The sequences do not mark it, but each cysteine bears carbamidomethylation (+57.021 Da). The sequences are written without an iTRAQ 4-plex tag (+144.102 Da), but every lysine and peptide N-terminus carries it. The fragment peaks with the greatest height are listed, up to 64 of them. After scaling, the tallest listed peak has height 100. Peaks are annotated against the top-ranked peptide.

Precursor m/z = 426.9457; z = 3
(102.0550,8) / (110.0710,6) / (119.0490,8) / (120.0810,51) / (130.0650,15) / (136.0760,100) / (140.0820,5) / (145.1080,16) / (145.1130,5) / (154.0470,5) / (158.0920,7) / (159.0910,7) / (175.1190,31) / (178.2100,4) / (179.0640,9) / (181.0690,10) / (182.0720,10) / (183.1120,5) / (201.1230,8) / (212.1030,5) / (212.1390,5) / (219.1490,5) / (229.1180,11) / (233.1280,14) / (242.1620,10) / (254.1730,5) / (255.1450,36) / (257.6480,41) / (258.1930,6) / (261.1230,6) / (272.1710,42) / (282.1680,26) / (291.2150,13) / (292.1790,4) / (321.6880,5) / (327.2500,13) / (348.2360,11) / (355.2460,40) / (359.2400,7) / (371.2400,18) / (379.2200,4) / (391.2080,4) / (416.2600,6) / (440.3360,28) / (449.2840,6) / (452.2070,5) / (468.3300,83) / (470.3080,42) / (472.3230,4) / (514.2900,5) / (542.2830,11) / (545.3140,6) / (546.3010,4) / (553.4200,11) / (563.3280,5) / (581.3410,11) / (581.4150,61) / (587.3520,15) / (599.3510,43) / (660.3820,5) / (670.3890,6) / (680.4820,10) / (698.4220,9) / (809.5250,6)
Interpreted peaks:
175.1190: y1 +R
272.1710: y2 +P
371.2400: y3 +V
470.3080: y4 +V
599.3510: y5 +E
698.4220: y6 +V
242.1620: b1 +P
355.2460: b2 +L
468.3300: b3 +I
581.4150: b4 +L
680.4820: b5 +V
809.5250: b6 +E
158.0920: y1-NH3
255.1450: y2-NH3
581.3410: y5-H2O
327.2500: a2
440.3360: a3
553.4200: a4
201.1230: internal-VE-CO
229.1180: internal-VE
102.0550: imm(E)
145.1080: intact tag
Match: PLILVEVVPR (99%)
Elemental formula: C58[13C]3H107N14[15N]O14
Monoisotopic mass: 1277.8193 Da
Precursor error: -3.1 ppm
Matched intensity: 53%
Bonds covered: 9 of 9
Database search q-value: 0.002
Source protein: Dynein axonemal heavy chain 17 (Dnah17, Q69Z23)

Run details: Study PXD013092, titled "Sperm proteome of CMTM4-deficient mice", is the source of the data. Taxon: Mus musculus. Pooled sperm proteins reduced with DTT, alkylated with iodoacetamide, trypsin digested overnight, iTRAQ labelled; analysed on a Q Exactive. Recorded for this sample: material: sperm; itraq mix: Cmtm4 knockout and wild type. Protein digestion was performed with trypsin. Instrument for these spectra: Q Exactive.